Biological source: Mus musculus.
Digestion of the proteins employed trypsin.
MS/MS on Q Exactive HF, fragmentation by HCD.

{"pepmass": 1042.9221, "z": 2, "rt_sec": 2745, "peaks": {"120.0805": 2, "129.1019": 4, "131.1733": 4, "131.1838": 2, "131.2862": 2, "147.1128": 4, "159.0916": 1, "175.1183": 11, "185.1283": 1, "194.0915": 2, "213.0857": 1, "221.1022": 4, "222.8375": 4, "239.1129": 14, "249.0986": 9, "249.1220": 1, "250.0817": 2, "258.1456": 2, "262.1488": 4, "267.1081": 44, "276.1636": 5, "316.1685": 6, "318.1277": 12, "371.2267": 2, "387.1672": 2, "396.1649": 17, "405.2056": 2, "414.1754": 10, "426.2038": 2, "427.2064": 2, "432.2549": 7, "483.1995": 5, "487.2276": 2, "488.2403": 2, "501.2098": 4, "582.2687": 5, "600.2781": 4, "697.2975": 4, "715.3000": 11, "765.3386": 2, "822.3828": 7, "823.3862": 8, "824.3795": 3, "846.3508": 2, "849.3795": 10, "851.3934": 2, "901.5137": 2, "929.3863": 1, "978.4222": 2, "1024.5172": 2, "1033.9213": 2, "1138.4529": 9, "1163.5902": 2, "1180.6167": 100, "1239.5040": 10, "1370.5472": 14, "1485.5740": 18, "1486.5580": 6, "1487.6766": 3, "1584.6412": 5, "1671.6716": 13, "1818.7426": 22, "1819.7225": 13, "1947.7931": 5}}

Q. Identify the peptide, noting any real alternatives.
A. HEFSVDMTC(+57.02)EGC(+57.02)AEAVSR - 99%

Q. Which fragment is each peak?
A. 120.0805: immonium F, 175.1183: y1, 239.1129: a2, 249.0986: b2-H2O, 258.1456: int. AVS, 262.1488: y2, 267.1081: b2, 396.1649: b3-H2O, 414.1754: b3, 432.2549: y4, 483.1995: b4-H2O, 501.2098: b4, 582.2687: b5-H2O, 600.2781: b5, 697.2975: b6-H2O, 715.3000: b6, 846.3508: b7, 849.3795: y8, 929.3863: b8-H2O, 978.4222: y9, 1033.9213: precursor-H2O++, 1138.4529: y10, 1239.5040: y11, 1370.5472: y12, 1485.5740: y13, 1584.6412: y14, 1671.6716: y15, 1818.7426: y16, 1947.7931: y17

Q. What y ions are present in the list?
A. y1, y2, y4, y8, y9, y10, y11, y12, y13, y14, y15, y16 and y17.

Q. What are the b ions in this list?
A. b2, b3, b4, b5, b6 and b7.

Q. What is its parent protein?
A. Copper transport protein ATOX1 (Atox1, O08997), residues 4 to 21.

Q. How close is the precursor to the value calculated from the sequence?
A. With a calculated m/z of 1042.9272, the error comes to -4.8 ppm.